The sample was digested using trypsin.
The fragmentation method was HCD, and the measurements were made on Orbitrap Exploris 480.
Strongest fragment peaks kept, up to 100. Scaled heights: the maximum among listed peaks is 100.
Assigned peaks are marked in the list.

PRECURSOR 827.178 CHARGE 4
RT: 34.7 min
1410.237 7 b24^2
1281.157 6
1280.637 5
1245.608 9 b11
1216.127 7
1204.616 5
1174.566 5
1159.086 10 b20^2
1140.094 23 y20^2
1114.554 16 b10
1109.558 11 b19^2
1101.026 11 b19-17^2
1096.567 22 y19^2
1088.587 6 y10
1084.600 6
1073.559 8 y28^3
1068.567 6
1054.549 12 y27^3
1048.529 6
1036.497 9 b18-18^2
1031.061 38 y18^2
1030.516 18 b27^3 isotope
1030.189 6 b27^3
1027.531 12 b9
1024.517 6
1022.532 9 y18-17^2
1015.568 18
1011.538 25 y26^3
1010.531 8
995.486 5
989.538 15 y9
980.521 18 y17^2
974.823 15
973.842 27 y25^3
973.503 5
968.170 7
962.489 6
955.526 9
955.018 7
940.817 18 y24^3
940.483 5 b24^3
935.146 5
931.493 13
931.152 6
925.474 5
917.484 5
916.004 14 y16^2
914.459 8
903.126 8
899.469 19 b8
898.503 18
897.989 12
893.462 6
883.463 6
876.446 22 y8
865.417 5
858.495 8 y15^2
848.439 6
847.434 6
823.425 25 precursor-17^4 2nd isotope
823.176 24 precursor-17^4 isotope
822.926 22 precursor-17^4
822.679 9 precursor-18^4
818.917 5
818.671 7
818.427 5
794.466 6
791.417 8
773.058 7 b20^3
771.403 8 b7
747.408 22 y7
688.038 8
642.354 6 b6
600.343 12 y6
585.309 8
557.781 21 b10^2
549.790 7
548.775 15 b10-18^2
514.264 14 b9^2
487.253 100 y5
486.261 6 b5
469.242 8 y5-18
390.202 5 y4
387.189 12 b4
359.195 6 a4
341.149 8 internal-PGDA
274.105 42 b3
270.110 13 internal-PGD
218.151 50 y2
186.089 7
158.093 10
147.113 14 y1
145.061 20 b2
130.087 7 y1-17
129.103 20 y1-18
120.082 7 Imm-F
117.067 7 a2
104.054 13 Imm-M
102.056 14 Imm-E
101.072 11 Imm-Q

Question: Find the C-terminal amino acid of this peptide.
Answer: K, that is, lysine.

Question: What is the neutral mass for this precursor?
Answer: 3304.683 Da, i.e. (m/z − 1.00728) × 4.

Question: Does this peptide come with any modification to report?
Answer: Nope.

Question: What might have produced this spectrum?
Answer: SGEIVREQQSMTEDEIRTKVLEFIPGDAK
Est. probability: 99%

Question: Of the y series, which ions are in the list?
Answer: y1, y2, y4, y5, y6, y7, y8, y9, y10, y15, y16, y17, y18, y19, y20, y24, y25, y26, y27 and y28.

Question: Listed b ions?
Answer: b2, b3, b4, b5, b6, b7, b8, b9, b10, b11, b19, b20, b24 and b27.